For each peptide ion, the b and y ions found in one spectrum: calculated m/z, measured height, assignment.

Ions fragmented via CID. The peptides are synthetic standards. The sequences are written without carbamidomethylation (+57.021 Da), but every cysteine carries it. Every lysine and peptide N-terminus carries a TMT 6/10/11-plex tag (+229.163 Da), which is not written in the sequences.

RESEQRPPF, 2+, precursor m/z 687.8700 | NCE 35
263.139 20 y_2
360.192 62 y_3
366.198 2 b_4++
386.271 19 b_1
387.201 3 y_6++
430.227 3 b_5++
430.717 1 y_7++
495.238 4 y_8++
508.278 67 b_6++
515.314 11 b_2
516.293 7 y_4
556.804 6 b_7++
602.346 14 b_3
605.331 11 b_8++
644.352 100 y_5
731.389 81 b_4
773.394 3 y_6
859.447 9 b_5
860.426 22 y_7
989.469 24 y_8
1015.548 40 b_6

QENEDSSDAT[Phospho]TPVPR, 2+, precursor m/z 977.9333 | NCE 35
272.172 2 y_2
358.229 3 b_1
371.240 2 y_3
411.199 6 y_7++
468.293 39 y_4
487.271 10 b_2
555.745 1 y_10++
569.341 69 y_5
601.314 3 b_3
613.258 6 y_11++
730.357 15 b_4
734.801 10 y_13++
750.355 3 y_6
799.323 2 y_14++
821.392 24 y_7
845.384 100 b_5
932.416 29 b_6
936.419 20 y_8
1019.448 6 b_7
1023.451 3 y_9
1110.483 29 y_10
1134.475 89 b_8
1205.512 11 b_9
1225.510 5 y_11
1354.552 2 y_12
1386.526 2 b_10
1468.595 2 y_13
1487.574 4 b_11
1597.638 4 y_14
1683.695 9 b_13
1780.748 3 b_14

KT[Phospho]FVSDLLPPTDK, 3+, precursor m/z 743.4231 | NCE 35
345.205 2 y_4++
376.276 8 y_1
384.725 3 b_2++
393.732 22 y_5++
458.259 2 b_3++
491.303 1 y_2
507.793 6 b_4++
592.350 2 y_3
607.845 3 y_9++
608.823 11 b_6++
657.379 1 y_10++
665.365 16 b_7++
689.403 7 y_4
721.907 100 b_8++
768.442 2 b_2
770.433 2 b_9++
786.456 58 y_5
821.421 1 y_12++
899.540 4 y_6
926.997 1 b_12++
1012.624 4 y_7
1127.651 1 y_8
1214.683 2 y_9
1313.751 1 y_10
1329.722 5 b_7
1442.806 6 b_8
1460.820 1 y_11